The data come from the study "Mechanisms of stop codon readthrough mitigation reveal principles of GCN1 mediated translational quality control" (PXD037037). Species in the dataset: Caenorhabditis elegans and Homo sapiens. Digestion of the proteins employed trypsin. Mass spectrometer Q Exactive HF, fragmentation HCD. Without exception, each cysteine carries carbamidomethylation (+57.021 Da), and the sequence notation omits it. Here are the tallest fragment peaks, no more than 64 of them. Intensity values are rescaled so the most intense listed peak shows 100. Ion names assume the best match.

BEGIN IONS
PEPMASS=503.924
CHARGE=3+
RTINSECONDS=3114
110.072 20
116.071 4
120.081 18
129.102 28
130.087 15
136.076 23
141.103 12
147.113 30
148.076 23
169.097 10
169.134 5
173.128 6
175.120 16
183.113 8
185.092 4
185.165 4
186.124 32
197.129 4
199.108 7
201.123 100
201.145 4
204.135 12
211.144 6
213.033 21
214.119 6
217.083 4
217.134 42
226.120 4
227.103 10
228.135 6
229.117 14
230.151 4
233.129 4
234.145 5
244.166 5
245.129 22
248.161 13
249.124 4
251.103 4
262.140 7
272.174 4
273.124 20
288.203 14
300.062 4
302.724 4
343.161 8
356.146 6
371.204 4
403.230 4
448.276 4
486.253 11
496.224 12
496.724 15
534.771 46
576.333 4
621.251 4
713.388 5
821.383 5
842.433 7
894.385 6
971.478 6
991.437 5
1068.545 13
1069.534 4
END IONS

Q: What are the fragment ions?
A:
y1	147.113
y2	248.161
y4	448.276
y5	576.333
y6	713.388
y7	842.433
y8	971.478
y9	1068.545
y9(2+)	534.771
b2	229.117
b3	343.161
y1-H2O	129.102
y1-NH3	130.087
y2-H2O	230.151
y2-NH3(2+)	116.071
a2	201.123
internal-PEE	356.146
imm. H	110.072

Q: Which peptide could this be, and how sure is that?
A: {"DLNVPEEHQTVTK": "99%"}